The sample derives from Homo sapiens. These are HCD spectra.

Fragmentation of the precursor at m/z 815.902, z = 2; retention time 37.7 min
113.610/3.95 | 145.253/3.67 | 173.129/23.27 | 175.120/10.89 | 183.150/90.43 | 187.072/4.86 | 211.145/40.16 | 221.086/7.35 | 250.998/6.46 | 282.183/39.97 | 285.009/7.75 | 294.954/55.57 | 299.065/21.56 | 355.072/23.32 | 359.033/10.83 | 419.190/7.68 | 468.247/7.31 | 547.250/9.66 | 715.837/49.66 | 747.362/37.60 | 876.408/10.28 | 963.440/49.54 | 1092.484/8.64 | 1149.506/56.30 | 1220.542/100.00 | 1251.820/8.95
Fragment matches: a2 = 173.129; y1 = 175.120; int. IP-CO = 183.150; int. GE = 187.072; int. IP = 211.145; int. PIA = 282.183; y3 = 419.190; int. PIAGE = 468.247; y4 = 547.250; y13++ = 715.837; y6 = 747.362; y7 = 876.408; y8 = 963.440; y9 = 1092.484; y10 = 1149.506; y11 = 1220.542
What it could be:
#1 SIPIAGESESLQEDR | 99%
Modifications: none; Monoisotopic mass: 1629.7846 Da; Bond coverage: 10 of 14; Protein match: EEIG family member 2 (EEIG2, Q5T8I3)